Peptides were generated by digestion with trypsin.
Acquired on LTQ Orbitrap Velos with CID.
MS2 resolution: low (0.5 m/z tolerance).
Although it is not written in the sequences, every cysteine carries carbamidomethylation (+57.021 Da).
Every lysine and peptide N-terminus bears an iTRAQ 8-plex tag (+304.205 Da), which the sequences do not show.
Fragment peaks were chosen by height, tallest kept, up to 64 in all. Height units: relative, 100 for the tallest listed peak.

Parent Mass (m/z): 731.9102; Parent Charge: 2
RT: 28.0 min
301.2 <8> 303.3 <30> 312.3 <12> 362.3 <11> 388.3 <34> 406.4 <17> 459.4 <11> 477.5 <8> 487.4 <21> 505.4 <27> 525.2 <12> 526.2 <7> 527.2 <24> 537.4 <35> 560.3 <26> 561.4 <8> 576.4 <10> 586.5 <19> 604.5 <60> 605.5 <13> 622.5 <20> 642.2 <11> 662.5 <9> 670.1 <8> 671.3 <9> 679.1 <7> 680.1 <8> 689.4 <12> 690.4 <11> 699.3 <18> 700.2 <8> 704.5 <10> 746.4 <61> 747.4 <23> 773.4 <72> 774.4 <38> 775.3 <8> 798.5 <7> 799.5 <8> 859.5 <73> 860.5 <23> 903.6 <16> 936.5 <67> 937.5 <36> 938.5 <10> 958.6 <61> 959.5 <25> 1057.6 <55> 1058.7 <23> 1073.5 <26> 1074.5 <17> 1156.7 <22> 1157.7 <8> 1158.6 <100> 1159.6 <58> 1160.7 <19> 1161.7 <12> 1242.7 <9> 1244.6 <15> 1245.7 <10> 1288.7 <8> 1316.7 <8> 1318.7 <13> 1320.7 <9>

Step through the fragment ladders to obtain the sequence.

Since the precursor at m/z 731.9102 has charge 2+, its neutral mass is 1461.806 Da.

y series, read from the C-terminus, starting from water plus a proton (19.018):
y2 303.3: +284.3 = a mass that would fit F + H, or H + M(+15.99), or Q + R
y4 560.3: +257.0 = a mass that would fit A + W, or C(+57.02) + P, or E + Q, or R + T
y5 689.4: +129.1 = E
y6 746.4: +57.0 = G
y7 859.5: +113.1 = L/I
y8 958.6: +99.1 = V
y9 1057.6: +99.0 = V
Last y ion to whole peptide (MH+): 405.2 = T with the terminal +304.21

Reading the b ions from the N-terminus, with a proton (1.007) as the start:
b1 406.4: +405.4 = T with the terminal +304.21
b2 505.4: +99.0 = V
b3 604.5: +99.1 = V
b ion 903.6: +299.1 = a mass that would fit L/I + W
b ion 1288.7: +385.1 = an open gap
The gap from the last b ion to the whole peptide (MH+, less water) is 156.1, which corresponds to R

Across the two ladders, b 1288.7 to the complement of y 303.3: 128.2 = Q

That gives TVVLGE[gap 257.0]QR; these steps do not settle the rest. Mass does not tell L from I, so L stands for either.

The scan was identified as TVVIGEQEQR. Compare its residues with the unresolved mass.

257.0: QE, 257.101 by calculation
Its calculated mass is 1461.809 Da, and the precursor gives 1461.806.

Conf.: high, 99%
Peaks accounted for:
859.5	y7
958.6	y8
746.4	y6
604.5	b3
1057.6	y9
303.3	y2
505.4	b2
560.3	y4
959.5	y8 isotope
1058.7	y9 isotope
860.5	y7 isotope
747.4	y6 isotope
487.4	b2-H2O
586.5	b3-H2O
406.4	b1
903.6	b6
605.5	b3 isotope
689.4	y5
576.4	a3
561.4	y4 isotope
1288.7	b9
477.5	a2